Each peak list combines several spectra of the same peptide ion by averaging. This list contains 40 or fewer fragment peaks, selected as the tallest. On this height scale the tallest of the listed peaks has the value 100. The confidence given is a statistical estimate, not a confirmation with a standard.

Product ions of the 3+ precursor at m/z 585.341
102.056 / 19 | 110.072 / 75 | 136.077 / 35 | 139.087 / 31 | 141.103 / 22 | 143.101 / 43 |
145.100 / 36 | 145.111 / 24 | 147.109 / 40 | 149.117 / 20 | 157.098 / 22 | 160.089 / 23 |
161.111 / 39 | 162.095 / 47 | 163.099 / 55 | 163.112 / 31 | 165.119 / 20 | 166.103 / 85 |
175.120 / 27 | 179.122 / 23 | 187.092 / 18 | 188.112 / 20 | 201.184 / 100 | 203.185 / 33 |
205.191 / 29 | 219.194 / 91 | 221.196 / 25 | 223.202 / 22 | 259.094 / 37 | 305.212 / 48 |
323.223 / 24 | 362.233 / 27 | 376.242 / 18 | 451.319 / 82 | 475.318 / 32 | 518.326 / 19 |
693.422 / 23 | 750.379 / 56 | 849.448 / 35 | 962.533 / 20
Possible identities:
#1 (+304.21)-GIC(+57.02)DVLVANGK(+304.21) | high, 99%
Chemical formula: C62[13C]14H132N20[15N]2O22S; Monoisotopic mass: 1753.0018 Da; Share of listed intensity explained: 22%; Protein's organism: Escherichia coli
Peak labels: 451.319: y(1), 750.379: b(4), 305.212: whole tag, 849.448: b(5), 475.318: b(2), 362.233: b(1), 693.422: y(4), 962.533: b(6)

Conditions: Sample from Escherichia coli. Fragmented by HCD.